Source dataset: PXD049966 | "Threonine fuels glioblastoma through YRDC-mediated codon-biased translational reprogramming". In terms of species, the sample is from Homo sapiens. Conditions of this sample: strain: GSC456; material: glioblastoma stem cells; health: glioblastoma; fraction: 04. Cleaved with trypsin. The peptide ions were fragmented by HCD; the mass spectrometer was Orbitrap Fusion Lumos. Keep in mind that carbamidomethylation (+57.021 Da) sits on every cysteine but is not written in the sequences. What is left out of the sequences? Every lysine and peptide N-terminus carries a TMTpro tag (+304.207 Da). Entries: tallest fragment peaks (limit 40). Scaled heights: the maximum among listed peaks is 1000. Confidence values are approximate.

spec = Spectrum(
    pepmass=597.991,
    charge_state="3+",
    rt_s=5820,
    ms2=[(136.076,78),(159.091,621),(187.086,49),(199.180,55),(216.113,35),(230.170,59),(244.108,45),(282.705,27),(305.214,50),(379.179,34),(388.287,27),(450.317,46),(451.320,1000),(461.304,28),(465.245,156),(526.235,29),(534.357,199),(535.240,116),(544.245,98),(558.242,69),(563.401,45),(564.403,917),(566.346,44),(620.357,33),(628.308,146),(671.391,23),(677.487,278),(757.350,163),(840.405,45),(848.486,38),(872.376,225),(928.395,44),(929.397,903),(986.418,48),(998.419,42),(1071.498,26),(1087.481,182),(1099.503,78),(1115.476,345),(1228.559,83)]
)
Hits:
- CYEDGWLIK [99%]
PTMs: only the fixed ones
Chemical formula: C70[13C]14H128N14[15N]4O22S
Intensity explained: 80%
Precursor neutral mass: 1790.951 Da
Termini: one end was not made by the enzyme
Order taken from the database: none
Fragment matches:
m/z 451.320: y1
m/z 564.403: y2
m/z 929.397: b5
m/z 159.091: imm(W)
m/z 1115.476: b6
m/z 677.487: y3
m/z 872.376: b4
m/z 1087.481: a6
m/z 757.350: b3
m/z 465.245: b1
m/z 628.308: b2
m/z 1228.559: b7
m/z 136.076: imm(Y)
m/z 305.214: cleaved tag
m/z 244.108: int. GW
m/z 216.113: int. GW-CO
m/z 282.705: y2++